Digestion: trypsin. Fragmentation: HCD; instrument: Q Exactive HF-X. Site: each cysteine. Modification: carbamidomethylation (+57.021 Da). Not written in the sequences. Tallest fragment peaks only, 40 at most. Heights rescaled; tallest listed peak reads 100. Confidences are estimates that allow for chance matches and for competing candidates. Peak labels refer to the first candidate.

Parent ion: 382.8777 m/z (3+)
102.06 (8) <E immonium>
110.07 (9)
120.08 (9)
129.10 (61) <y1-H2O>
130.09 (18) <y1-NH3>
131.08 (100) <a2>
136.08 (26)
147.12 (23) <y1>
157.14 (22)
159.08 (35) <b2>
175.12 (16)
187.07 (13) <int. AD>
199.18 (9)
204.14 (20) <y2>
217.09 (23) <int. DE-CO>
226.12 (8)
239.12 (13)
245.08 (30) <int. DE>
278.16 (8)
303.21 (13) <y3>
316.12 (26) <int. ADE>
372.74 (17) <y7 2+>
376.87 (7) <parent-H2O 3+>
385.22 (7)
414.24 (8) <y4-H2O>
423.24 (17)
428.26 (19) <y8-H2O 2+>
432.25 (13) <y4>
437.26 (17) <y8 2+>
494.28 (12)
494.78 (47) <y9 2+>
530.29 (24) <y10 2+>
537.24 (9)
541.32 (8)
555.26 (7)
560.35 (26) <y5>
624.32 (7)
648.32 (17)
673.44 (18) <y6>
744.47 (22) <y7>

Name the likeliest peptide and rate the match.
SADEAIKEVGK
ID confidence: 0.99

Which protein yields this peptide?
ATP-dependent helicase/nuclease subunit A (addA, A0A7Z8G4J8, Carnobacterium divergens), residues 301 to 311.

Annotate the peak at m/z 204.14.
m/z 204.14 is due to y2, that is, the last 2 residues (GK), charge 1+.

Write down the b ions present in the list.
b2.

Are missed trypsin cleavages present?
The missed-cleavage count is 1, with no cut after K7.